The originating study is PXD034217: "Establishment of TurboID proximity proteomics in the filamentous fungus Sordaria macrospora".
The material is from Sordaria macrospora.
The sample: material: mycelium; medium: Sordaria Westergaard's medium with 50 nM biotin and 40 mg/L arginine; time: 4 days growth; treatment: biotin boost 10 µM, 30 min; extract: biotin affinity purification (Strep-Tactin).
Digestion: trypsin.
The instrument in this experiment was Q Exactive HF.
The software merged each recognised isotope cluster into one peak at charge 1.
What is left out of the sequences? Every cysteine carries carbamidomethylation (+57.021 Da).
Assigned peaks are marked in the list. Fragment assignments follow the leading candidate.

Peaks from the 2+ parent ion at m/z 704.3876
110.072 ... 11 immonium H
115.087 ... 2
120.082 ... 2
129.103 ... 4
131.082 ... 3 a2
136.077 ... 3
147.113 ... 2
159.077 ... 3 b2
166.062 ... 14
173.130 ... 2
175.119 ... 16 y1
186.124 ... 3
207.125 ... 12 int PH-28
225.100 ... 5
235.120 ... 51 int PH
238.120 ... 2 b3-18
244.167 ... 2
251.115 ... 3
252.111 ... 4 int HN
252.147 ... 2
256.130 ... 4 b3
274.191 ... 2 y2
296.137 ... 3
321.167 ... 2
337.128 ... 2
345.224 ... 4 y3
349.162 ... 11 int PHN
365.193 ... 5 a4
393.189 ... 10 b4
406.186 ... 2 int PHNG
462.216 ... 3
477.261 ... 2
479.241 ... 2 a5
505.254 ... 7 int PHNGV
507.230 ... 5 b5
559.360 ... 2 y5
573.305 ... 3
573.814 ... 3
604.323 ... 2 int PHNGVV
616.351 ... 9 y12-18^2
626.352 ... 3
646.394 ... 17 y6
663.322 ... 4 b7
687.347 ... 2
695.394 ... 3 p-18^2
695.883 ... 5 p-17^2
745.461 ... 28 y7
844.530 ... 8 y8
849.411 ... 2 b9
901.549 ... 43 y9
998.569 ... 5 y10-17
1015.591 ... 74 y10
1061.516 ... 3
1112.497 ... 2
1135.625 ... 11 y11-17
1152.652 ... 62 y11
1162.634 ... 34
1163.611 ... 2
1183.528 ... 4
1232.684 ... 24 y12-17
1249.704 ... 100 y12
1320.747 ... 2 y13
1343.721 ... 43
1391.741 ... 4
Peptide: SAPHNGVVSTLAVR
Probability: 0.99
Mods: none | Molecular formula: C60H102N20O19 | Bonds covered: 12 of 13 | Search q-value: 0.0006 | Protein: Pyruvate carboxylase (SMACR_05967, A0A8S8ZUM7) | Location: 1120-1133 | Precursor neutral mass: 1406.761 Da